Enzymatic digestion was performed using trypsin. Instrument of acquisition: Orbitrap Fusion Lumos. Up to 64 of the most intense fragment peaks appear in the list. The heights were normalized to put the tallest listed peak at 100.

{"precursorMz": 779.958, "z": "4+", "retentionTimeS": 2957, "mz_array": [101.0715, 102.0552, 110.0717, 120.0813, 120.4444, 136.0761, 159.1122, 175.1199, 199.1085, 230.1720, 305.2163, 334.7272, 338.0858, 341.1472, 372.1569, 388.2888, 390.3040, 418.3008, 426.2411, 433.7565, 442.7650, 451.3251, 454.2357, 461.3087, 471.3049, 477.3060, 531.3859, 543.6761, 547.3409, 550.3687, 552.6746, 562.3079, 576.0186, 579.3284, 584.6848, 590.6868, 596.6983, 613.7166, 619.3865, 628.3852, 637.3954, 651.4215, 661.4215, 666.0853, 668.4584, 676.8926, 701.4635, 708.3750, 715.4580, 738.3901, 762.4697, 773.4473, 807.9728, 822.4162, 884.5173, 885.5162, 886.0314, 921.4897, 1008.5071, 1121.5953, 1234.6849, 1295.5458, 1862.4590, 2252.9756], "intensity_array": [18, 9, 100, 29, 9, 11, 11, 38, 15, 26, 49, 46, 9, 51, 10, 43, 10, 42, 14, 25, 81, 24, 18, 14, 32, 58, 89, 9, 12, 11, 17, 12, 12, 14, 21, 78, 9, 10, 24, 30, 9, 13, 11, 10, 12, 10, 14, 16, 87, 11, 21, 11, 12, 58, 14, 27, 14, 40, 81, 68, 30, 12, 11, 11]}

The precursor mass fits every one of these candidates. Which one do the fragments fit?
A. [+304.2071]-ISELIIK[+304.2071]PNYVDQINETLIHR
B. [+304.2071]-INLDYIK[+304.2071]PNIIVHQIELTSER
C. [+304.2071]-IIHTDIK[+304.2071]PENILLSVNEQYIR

(C)
Matching b and y ions: 3 for A, 2 for B and 20 for C.

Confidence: 99%
Fragment ions:
m/z 110.0717: imm H
m/z 531.3859: b2+
m/z 715.4580: b7++
m/z 1008.5071: y8+
m/z 442.7650: b5++
m/z 590.6868: b10+++
m/z 1121.5953: y9+
m/z 822.4162: y6+
m/z 477.3060: b7+++
m/z 341.1472: internal PEN
m/z 305.2163: tag ion
m/z 334.7272: b3++
m/z 418.3008: b1+
m/z 921.4897: y7+
m/z 175.1199: y1+
m/z 1234.6849: y10+
m/z 628.3852: b11+++
m/z 885.5162: b10++
m/z 433.7565: b5-H2O++
m/z 762.4697: internal TDIK[+304.2071]
m/z 101.0715: imm Q
m/z 454.2357: internal PENI
m/z 552.6746: b9+++
m/z 708.3750: y5+
m/z 884.5173: b5+
m/z 579.3284: y4+
m/z 562.3079: y4-NH3+
m/z 136.0761: imm Y
m/z 661.4215: internal DIK[+304.2071]
m/z 773.4473: internal K[+304.2071]PEN
m/z 390.3040: a1+
m/z 666.0853: b12+++
m/z 102.0552: imm E